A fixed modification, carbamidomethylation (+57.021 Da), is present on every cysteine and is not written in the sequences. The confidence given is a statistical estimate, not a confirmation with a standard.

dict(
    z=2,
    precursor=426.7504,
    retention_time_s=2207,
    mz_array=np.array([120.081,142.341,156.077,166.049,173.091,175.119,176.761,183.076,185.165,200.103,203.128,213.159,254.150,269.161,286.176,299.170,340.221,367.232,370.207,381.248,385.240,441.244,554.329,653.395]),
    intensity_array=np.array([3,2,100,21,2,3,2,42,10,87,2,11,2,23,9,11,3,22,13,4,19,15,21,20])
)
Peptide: AQVLATIH (99%)
Modified residues: none
Calculated monoisotopic mass: 851.4865 Da
Mass error: -0.3 ppm
Intensity explained: 82%
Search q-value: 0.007
From protein: Proline and serine-rich protein 2 (PROSER2, Q86WR7)
Taxon: Homo sapiens
Measured neutral mass: 851.486 Da
Peptide ends: one end was not made by the enzyme
Explained peaks:
ion	m/z
y1	156.077
int(AT)	173.091
b2-NH3	183.076
int(VL-CO)	185.165
b2	200.103
int(VL)	213.159
y2	269.161
int(LAT)	286.176
b3	299.170
y3	370.207
y4	441.244
y5	554.329
y6	653.395

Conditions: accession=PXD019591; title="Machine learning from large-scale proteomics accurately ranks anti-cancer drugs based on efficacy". The sample originates from Homo sapiens. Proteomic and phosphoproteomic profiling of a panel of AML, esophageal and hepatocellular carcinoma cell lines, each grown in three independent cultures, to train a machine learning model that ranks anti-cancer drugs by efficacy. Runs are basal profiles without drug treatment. Sample details: material: cancer cell line. Enzymatic digestion was performed using trypsin. Spectrometer: Q Exactive Plus.